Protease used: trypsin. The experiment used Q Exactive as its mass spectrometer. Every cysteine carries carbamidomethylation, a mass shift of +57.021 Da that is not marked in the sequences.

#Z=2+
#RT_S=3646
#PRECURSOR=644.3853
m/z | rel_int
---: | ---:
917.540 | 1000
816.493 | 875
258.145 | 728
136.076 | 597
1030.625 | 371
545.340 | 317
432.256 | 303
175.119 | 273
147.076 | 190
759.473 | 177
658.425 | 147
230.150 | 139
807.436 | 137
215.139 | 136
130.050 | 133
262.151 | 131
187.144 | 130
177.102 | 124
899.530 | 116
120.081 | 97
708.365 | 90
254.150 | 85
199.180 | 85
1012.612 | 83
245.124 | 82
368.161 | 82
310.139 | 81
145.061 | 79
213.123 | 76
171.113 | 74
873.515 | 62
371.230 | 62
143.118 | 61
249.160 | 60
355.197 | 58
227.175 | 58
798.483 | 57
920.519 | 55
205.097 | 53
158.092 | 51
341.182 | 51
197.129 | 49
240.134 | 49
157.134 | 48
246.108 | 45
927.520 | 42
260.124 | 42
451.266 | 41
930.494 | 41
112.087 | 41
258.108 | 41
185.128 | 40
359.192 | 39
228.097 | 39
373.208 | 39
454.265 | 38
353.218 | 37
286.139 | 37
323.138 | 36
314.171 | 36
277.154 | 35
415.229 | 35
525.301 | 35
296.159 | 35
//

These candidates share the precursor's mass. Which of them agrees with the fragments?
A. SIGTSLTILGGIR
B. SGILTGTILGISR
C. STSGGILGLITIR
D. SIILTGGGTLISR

Answer: B

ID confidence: secure
What each peak is: immonium R-NH3 112.087 | GI-CO internal 143.118 | b2 145.061 | y1-NH3 158.092 | GI internal 171.113 | y1 175.119 | LT-CO internal 187.144 | LT-H2O internal 197.129 | IL-CO internal 199.180 | LT internal 215.139 | IL internal 227.175 | a3 230.150 | b3-H2O 240.134 | y2-NH3 245.124 | b3 258.145 | TGT internal 260.124 | y2 262.151 | b4-H2O 353.218 | b4 371.230 | LTGT internal 373.208 | y4-NH3 415.229 | y4 432.256 | b5-H2O 454.265 | y5 545.340 | y6 658.425 | y7 759.473 | y8-H2O 798.483 | y8 816.493 | y9-H2O 899.530 | y9 917.540 | y10-H2O 1012.612 | y10 1030.625